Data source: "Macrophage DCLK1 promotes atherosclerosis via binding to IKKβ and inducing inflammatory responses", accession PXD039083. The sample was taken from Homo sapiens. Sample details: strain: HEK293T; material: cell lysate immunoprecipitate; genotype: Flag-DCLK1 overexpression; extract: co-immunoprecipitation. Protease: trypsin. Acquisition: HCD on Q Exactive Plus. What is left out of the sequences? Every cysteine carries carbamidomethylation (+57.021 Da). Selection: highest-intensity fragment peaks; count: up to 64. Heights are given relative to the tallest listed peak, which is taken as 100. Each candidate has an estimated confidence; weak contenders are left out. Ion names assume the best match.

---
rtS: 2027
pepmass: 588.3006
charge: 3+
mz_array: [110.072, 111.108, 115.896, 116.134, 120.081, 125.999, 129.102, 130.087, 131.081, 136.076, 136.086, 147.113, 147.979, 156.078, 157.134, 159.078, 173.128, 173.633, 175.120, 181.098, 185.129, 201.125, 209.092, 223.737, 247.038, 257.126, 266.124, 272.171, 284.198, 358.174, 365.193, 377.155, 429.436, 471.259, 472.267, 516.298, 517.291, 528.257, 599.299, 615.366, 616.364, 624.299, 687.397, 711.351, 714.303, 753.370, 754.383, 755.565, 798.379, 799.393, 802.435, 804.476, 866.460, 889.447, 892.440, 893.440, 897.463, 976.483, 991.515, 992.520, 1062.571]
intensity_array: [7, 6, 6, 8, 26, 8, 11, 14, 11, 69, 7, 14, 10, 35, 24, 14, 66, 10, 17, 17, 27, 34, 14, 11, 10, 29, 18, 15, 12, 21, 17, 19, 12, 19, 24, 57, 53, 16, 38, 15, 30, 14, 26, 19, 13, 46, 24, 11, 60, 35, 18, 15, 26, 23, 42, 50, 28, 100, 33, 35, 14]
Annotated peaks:
* 136.076 = imm. Y
* 798.379 = y7
* 753.370 = b8
* 599.299 = b6
* 992.520 = y9-18
* 897.463 = y8
* 866.460 = b9
* 120.081 = imm. F
* 711.351 = y6
* 266.124 = b3
* 365.193 = b4
* 528.257 = b5
* 130.087 = y1-17
* 147.113 = y1
* 129.102 = y1-18
* 110.072 = imm. H
Hits:
  GAHVYAPGIVSASQFMK (very strong)
Mods: none
Bond coverage: 9 of 16
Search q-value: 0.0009
Protein: tRNA (cytosine(72)-C(5))-methyltransferase NSUN6 (NSUN6, Q8TEA1)
Protein's organism: Homo sapiens
Neutral mass: 1761.880 Da
Residues whose order the peaks leave open: G1-H3, P7-G8, A12-M16